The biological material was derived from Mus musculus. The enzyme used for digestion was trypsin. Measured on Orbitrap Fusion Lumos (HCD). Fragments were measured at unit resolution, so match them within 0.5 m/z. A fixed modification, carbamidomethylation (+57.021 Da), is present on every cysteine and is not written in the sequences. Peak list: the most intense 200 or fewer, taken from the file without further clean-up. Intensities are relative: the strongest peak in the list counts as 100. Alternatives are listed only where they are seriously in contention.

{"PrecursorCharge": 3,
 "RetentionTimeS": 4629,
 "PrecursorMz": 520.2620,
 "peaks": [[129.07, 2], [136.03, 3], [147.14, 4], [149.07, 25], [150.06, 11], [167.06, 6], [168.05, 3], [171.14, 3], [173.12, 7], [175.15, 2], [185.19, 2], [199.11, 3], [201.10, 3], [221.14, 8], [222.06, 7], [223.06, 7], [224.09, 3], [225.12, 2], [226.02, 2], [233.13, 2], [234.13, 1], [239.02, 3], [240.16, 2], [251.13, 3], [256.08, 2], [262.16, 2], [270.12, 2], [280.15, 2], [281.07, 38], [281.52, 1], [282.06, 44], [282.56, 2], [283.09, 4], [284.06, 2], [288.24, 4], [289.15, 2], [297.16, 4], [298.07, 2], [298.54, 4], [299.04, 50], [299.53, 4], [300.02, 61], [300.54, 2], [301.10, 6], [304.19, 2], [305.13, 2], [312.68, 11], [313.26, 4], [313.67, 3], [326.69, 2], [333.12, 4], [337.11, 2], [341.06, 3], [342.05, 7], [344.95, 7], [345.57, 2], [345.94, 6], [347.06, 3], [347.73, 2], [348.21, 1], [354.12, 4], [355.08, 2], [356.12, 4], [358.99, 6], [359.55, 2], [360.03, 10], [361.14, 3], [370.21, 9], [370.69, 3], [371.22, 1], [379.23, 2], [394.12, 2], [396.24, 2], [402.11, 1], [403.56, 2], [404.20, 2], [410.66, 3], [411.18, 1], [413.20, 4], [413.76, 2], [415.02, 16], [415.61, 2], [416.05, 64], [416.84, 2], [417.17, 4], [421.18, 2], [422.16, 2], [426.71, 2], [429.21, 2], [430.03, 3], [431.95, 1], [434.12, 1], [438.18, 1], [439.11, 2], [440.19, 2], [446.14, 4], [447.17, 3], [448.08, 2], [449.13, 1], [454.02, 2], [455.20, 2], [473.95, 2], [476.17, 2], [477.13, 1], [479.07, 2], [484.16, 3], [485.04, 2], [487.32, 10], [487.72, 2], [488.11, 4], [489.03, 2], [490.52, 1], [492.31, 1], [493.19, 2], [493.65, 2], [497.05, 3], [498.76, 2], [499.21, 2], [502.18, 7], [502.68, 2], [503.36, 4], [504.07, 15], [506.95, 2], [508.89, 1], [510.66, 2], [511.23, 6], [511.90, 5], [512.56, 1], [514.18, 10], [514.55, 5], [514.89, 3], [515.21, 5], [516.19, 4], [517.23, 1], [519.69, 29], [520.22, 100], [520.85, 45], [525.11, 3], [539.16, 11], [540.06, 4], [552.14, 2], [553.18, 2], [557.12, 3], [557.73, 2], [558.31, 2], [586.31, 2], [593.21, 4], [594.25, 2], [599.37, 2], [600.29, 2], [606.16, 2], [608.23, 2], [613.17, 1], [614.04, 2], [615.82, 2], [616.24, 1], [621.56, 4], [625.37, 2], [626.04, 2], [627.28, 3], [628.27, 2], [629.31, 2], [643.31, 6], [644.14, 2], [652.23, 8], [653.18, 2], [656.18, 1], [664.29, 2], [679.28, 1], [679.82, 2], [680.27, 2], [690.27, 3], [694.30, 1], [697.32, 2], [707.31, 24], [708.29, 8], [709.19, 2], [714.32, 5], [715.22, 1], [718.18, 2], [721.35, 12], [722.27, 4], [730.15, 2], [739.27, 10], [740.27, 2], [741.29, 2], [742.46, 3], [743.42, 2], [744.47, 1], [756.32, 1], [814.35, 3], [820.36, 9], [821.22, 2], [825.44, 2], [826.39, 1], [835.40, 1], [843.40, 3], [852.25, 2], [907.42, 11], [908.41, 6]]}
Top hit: IHQCISINM[Oxidation]LADK
Conf.: almost certain
Modified residues: oxidation on M9
Theoretical neutral mass: 1557.7643 Da
Precursor error: -0.1 ppm
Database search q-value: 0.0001
Protein: Eukaryotic translation initiation factor 3 subunit E (Eif3e, P60229)
Location: 347-359
Measured neutral mass: 1557.764 Da
Fragment assignments: 167.06 y3++, 251.13 b2, 333.12 y3, 370.21 b6++, 514.18 prec-H2O+++, 539.16 b4, 540.06 b4 M+1, 593.21 y5, 594.25 y5 M+1, 652.23 b5, 653.18 b5 M+1, 707.31 y6, 708.29 y6 M+1, 714.32 y12-H2O++, 739.27 b6, 740.27 b6 M+1, 820.36 y7, 821.22 y7 M+1, 907.42 y8, 908.41 y8 M+1